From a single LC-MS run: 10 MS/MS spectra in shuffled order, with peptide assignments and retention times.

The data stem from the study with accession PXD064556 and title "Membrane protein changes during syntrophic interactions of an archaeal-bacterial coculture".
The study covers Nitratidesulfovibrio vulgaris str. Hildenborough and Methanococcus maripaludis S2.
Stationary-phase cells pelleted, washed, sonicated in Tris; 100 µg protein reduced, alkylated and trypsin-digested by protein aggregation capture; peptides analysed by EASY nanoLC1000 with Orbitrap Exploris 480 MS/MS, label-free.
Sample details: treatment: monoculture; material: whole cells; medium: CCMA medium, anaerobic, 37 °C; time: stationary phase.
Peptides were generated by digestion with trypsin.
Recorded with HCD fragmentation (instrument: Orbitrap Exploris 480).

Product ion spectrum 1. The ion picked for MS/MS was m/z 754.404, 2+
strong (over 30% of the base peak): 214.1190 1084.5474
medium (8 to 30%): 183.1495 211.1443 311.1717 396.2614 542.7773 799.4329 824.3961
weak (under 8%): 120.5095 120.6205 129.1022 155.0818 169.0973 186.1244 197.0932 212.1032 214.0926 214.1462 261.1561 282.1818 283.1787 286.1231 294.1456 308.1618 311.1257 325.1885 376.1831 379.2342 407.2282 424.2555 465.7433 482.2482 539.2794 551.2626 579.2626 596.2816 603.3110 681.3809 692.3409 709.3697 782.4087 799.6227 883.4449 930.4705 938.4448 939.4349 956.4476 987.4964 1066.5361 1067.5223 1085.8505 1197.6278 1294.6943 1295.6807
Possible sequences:
1) VNPIPGMPVNIDNK | 0.99
Peaks accounted for: 129.1022 y1-H2O; 155.0818 int PG; 183.1495 int PI-CO; 186.1244 a2; 197.0932 b2-NH3; 211.1443 int PI; 212.1032 int NP; 214.1190 b2; 261.1561 y2; 283.1787 a3; 286.1231 int PGM; 294.1456 b3-NH3; 311.1717 b3; 325.1885 int NPI; 376.1831 y3; 396.2614 a4; 407.2282 b4-NH3; 424.2555 b4; 465.7433 y8^2; 539.2794 int PVNID; 542.7773 y10^2; 603.3110 y5; 681.3809 a7; 692.3409 b7-NH3; 709.3697 b7; 782.4087 y7-NH3; 799.4329 y7; 930.4705 y8; 987.4964 y9; 1066.5361 y10-H2O; 1067.5223 y10-NH3; 1084.5474 y10; 1197.6278 y11; 1294.6943 y12
Retention time: 29.2 min

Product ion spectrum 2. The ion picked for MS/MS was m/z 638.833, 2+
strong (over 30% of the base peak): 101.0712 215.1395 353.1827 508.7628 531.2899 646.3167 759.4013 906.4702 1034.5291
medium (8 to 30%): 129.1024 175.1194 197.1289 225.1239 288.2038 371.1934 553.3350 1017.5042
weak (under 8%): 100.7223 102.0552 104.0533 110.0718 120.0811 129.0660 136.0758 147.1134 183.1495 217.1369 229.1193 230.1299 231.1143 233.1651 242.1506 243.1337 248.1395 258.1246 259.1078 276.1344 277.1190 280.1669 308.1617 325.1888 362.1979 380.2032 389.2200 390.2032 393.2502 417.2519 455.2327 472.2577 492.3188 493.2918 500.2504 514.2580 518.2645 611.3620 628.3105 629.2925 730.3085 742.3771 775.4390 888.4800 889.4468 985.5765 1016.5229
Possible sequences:
1) EIQFLDNELR | 0.99
Peaks accounted for: 101.0712 imm Q; 102.0552 a1; 120.0811 imm F; 175.1194 y1; 215.1395 a2; 225.1239 b2-H2O; 229.1193 int LD; 242.1506 int IQ; 243.1337 b2; 248.1395 int QF-CO; 276.1344 int QF; 288.2038 y2; 353.1827 b3-H2O; 371.1934 b3; 380.2032 y6^2; 389.2200 int IQF; 500.2504 b4-H2O; 508.7628 y8-H2O^2; 514.2580 y4-NH3; 518.2645 b4; 531.2899 y4; 628.3105 y5-H2O; 629.2925 y5-NH3; 646.3167 y5; 742.3771 y6-NH3; 759.4013 y6; 889.4468 y7-NH3; 906.4702 y7; 1016.5229 y8-H2O; 1017.5042 y8-NH3; 1034.5291 y8
Retention time: 31.7 min

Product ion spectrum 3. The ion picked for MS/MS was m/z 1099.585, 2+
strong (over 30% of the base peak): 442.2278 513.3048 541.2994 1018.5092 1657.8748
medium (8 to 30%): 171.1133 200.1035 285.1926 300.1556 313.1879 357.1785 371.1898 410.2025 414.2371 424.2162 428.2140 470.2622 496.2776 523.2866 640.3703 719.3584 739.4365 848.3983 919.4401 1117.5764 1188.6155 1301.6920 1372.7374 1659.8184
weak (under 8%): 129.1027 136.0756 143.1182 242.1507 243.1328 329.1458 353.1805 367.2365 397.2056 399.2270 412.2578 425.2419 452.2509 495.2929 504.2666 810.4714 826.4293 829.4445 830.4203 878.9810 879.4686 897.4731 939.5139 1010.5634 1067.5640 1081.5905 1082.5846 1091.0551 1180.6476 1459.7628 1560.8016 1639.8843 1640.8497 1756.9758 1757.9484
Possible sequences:
1) AAGLEVPTSAIAVVAEGSADELK | 0.99
Peaks accounted for: 129.1027 y1-H2O; 143.1182 int GL-CO; 171.1133 int GL; 200.1035 b3; 242.1507 int AGL; 243.1328 int LE; 285.1926 a4; 300.1556 int GLE; 313.1879 b4; 357.1785 int PTSA; 399.2270 int GLEV; 414.2371 a5; 424.2162 b5-H2O; 442.2278 b5; 470.2622 int PTSAI; 504.2666 y4; 513.3048 a6; 523.2866 b6-H2O; 541.2994 b6; 719.3584 y7; 826.4293 b9; 829.4445 y17^2; 848.3983 y8; 878.9810 y18^2; 879.4686 b10-H2O; 897.4731 b10; 919.4401 y9; 1010.5634 b11; 1018.5092 y10; 1081.5905 b12; 1082.5846 b12 isotope; 1091.0551 p-NH3^2; 1117.5764 y11; 1180.6476 b13; 1188.6155 y12; 1301.6920 y13; 1372.7374 y14; 1459.7628 y15; 1560.8016 y16; 1639.8843 y17-H2O; 1640.8497 y17-NH3; 1657.8748 y17
Retention time: 40.8 min

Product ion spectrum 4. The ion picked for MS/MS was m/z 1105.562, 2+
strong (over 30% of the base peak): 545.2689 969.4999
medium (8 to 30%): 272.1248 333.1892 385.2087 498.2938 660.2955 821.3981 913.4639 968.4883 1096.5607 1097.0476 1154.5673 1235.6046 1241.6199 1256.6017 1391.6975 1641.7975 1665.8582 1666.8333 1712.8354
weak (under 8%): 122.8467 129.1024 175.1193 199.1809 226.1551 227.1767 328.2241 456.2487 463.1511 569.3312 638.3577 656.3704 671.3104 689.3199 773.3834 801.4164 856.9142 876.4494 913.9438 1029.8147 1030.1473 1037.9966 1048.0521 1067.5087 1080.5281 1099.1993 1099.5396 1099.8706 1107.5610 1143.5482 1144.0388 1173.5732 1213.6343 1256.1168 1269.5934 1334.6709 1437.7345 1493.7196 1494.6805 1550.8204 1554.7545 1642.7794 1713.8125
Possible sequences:
1) DGVILASYGVEHPVLDPDTGR | 0.99
Peaks accounted for: 175.1193 y1; 272.1248 b3; 333.1892 y3; 385.2087 b4; 498.2938 b5; 545.2689 y5; 569.3312 b6; 638.3577 b7-H2O; 656.3704 b7; 660.2955 y6; 773.3834 y7; 801.4164 b8-H2O; 821.3981 y15^2; 856.9142 y16^2; 876.4494 b9; 913.4639 y17^2; 969.4999 y9; 1048.0521 y20^2; 1096.5607 p-H2O^2; 1097.0476 p-NH3^2; 1235.6046 y11; 1241.6199 b12; 1334.6709 y12; 1391.6975 y13; 1437.7345 b14; 1550.8204 b15; 1554.7545 y14; 1641.7975 y15; 1665.8582 b16; 1712.8354 y16
Further peaks fit a co-eluting peptide: ILTMDDLPKPDHTKVDSHDWPLSTTMYR, 3+, precursor 1104.88. Ions: 227.1767 b2; 328.2241 b3; 689.3199 b6; 968.4883 y8; 1154.5673 y9; 1269.5934 y10
Retention time: 30.9 min

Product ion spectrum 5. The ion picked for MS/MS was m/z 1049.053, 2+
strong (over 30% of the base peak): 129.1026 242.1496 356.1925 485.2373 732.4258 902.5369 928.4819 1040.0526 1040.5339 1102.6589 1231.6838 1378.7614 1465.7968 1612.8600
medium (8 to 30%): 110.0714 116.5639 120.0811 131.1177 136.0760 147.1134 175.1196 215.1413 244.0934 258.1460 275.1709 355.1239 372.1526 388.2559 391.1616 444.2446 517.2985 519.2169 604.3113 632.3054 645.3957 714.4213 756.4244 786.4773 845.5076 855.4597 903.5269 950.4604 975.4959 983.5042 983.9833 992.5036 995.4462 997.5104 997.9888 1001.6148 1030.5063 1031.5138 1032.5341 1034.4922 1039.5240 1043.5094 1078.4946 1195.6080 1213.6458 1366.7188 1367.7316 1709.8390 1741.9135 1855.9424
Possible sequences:
1) IQNEFSFETVGISKELQK | 0.99
Peaks accounted for: 120.0811 imm F; 129.1026 y1-H2O; 147.1134 y1; 242.1496 b2; 244.0934 int NE; 258.1460 y2-NH3; 275.1709 y2; 356.1925 b3; 372.1526 int QNE; 388.2559 y3; 391.1616 int NEF; 485.2373 b4; 517.2985 y4; 519.2169 int QNEF; 604.3113 a5; 632.3054 b5; 645.3957 y5; 714.4213 y6-H2O; 732.4258 y6; 845.5076 y7; 902.5369 y8; 928.4819 y16^2; 983.5042 y17-H2O^2; 983.9833 y17-NH3^2; 992.5036 y17^2; 995.4462 b8; 1001.6148 y9; 1040.0526 p-H2O^2; 1040.5339 p-NH3^2; 1078.4946 b9-H2O; 1102.6589 y10; 1231.6838 y11; 1378.7614 y12; 1465.7968 y13; 1612.8600 y14; 1709.8390 b15; 1741.9135 y15; 1855.9424 y16
Retention time: 31.5 min

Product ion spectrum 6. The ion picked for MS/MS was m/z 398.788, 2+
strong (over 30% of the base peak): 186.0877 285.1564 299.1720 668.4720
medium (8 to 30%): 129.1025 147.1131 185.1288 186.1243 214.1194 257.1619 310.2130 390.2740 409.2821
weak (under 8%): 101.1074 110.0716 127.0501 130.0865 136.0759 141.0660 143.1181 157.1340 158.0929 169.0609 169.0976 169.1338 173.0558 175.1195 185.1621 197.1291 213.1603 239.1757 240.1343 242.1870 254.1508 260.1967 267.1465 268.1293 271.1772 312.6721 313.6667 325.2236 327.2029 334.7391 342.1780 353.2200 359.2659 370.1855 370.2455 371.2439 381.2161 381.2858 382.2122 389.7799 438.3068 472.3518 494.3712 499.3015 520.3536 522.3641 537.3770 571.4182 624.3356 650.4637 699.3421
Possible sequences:
1) KPVIVLK | 0.99
Peaks accounted for: 101.1074 a1; 129.1025 y1-H2O; 130.0865 y1-NH3; 147.1131 y1; 242.1870 y2-H2O; 260.1967 y2; 310.2130 int PVI; 325.2236 b3; 334.7391 y6^2; 359.2659 y3; 389.7799 p-H2O^2; 390.2740 p-NH3^2; 409.2821 int PVIV; 438.3068 b4; 472.3518 y4; 520.3536 b5-NH3; 522.3641 int PVIVL; 537.3770 b5; 571.4182 y5; 650.4637 b6; 668.4720 y6
Retention time: 13.3 min

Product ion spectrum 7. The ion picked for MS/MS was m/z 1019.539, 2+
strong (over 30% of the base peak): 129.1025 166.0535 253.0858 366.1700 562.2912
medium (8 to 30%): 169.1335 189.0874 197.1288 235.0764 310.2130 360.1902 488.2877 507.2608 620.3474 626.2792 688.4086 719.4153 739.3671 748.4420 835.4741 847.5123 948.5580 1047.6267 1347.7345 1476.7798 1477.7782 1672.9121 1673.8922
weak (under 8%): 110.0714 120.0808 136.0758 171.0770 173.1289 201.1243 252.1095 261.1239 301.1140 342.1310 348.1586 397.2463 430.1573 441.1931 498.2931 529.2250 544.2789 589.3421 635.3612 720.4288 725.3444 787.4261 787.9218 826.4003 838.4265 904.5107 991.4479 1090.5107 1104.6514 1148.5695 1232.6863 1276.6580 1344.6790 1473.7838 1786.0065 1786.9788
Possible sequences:
1) TVKPYVFIVGQDEPVISM(ox) | 0.99
Peaks accounted for: 120.0808 imm F; 136.0758 imm Y; 166.0535 y1; 169.1335 int PV-CO; 173.1289 a2; 189.0874 y2-CH4SO; 197.1288 int PV; 201.1243 b2; 235.0764 y2-H2O; 253.0858 y2; 261.1239 int PY; 301.1140 int GQD; 310.2130 int PVI; 342.1310 int DEP; 348.1586 y3-H2O; 360.1902 int PYV; 366.1700 y3; 397.2463 int PVIS; 430.1573 int GQDE; 488.2877 int VKPY; 498.2931 y5-CH4SO; 507.2608 int PYVF; 544.2789 y5-H2O; 562.2912 y5; 589.3421 b5; 620.3474 int PYVFI; 688.4086 b6; 719.4153 int PYVFIV; 787.4261 b14^2; 787.9218 b14^2 isotope; 835.4741 b7; 948.5580 b8; 991.4479 y9; 1047.6267 b9; 1090.5107 y10; 1104.6514 b10; 1347.7345 b12; 1476.7798 b13; 1477.7782 b13 isotope; 1672.9121 b15; 1786.0065 b16
Retention time: 35.4 min

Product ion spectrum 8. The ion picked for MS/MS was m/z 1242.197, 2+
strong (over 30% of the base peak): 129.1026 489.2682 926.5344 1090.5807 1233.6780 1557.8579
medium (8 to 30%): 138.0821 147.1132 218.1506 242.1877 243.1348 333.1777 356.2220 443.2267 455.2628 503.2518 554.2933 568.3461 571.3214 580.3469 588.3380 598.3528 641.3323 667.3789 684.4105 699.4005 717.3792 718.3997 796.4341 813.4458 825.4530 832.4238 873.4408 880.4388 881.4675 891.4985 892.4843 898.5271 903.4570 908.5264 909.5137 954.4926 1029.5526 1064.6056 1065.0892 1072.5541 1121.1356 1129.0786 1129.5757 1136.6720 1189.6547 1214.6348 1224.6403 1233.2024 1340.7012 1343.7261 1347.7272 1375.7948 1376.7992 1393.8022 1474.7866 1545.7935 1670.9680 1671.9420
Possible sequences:
1) EIIKNTNLPIGTVPIYEVGVDAK | 0.99
Peaks accounted for: 129.1026 y1-H2O; 147.1132 y1; 218.1506 y2; 242.1877 int IK; 243.1348 b2; 333.1777 y3; 356.2220 b3; 443.2267 int NTNL; 489.2682 y5; 503.2518 int PIYE; 580.3469 b5-H2O; 588.3380 y6; 598.3528 b5; 699.4005 b6; 717.3792 y7; 796.4341 b7-NH3; 813.4458 b7; 880.4388 y8; 908.5264 b8-H2O; 909.5137 b8-NH3; 926.5344 b8; 1064.6056 y20^2; 1072.5541 y10-H2O; 1090.5807 y10; 1121.1356 y21^2; 1136.6720 b10; 1189.6547 y11; 1233.2024 p-H2O^2; 1233.6780 p-NH3^2; 1347.7272 y13; 1375.7948 b13-H2O; 1376.7992 b13-NH3; 1393.8022 b13; 1557.8579 y15
Retention time: 33.9 min

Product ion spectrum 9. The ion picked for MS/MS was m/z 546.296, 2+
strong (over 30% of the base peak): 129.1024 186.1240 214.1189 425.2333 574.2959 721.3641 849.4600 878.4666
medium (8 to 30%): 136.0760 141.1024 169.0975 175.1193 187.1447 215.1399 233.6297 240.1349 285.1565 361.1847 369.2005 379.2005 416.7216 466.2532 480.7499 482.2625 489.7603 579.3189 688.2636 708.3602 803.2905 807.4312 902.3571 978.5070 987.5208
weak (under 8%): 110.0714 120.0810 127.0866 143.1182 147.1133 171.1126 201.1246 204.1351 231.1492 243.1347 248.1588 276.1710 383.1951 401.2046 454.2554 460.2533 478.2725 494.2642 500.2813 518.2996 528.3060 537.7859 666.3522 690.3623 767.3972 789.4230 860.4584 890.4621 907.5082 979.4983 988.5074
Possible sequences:
1) NVAVETVMTK | 0.99
Peaks accounted for: 129.1024 y1-H2O; 147.1133 y1; 186.1240 a2; 214.1189 b2; 248.1588 y2; 285.1565 b3; 379.2005 y3; 401.2046 int AVET; 478.2725 y4; 579.3189 y5; 708.3602 y6; 789.4230 y7-H2O; 807.4312 y7; 860.4584 y8-H2O; 878.4666 y8
Retention time: 18.8 min

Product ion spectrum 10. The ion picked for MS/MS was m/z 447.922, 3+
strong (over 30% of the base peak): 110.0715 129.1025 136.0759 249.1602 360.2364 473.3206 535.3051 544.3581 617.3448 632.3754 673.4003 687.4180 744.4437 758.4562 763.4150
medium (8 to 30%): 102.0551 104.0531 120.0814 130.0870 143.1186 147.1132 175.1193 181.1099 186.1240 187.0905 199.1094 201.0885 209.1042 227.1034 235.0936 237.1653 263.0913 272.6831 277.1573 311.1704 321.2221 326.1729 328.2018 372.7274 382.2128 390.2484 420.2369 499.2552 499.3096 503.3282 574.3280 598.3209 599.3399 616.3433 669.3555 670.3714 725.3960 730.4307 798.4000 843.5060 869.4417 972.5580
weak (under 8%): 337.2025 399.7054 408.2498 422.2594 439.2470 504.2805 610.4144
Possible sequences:
1) SGKPEVAEAIGKR | 0.99
Peaks accounted for: 102.0551 imm E; 175.1193 y1; 237.1653 y4^2; 272.6831 y5^2; 326.1729 b7-H2O^2; 328.2018 y6-H2O^2; 337.2025 y6^2; 360.2364 y3; 372.7274 y7^2; 399.7054 b8^2; 422.2594 y8^2; 473.3206 y4; 499.2552 b5; 535.3051 y10^2; 544.3581 y5; 598.3209 b6; 669.3555 b7; 673.4003 y6; 744.4437 y7; 798.4000 b8; 843.5060 y8; 869.4417 b9; 972.5580 y9
Retention time: 10.1 min